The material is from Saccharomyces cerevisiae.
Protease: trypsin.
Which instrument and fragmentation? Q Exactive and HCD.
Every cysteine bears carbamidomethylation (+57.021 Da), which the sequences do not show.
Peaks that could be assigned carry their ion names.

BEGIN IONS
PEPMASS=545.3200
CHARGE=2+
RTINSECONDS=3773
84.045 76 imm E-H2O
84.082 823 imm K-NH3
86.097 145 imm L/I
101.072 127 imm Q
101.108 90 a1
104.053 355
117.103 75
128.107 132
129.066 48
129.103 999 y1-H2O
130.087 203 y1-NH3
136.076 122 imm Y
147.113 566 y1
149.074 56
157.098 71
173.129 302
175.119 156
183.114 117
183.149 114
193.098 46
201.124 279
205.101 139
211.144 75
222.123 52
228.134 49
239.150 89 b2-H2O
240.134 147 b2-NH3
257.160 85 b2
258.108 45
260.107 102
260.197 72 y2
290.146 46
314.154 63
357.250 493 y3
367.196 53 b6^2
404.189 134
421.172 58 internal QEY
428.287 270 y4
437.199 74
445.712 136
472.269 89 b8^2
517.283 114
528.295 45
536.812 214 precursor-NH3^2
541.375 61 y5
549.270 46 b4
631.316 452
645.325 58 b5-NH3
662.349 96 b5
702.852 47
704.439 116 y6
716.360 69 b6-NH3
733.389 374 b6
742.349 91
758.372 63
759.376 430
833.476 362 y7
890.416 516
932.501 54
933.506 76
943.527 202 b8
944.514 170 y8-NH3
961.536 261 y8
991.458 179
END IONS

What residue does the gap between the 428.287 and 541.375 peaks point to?
Observed difference: 113.088. Matching residue: leucine or isoleucine (L/I). Residue mass: 113.084.

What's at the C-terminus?
The residue is lysine (K).

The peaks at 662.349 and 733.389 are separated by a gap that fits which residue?
The gap is 71.040, which matches alanine (A), residue mass 71.037.

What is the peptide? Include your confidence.
KQEYIAPIK
Conf.: 0.99
Likely interfering peptide: VTMQNLNDR (2+), giving y1 175.119, b2 201.124, y2 290.146, y3 404.189, y5 631.316, y6 759.376, y7 890.416, y8 991.458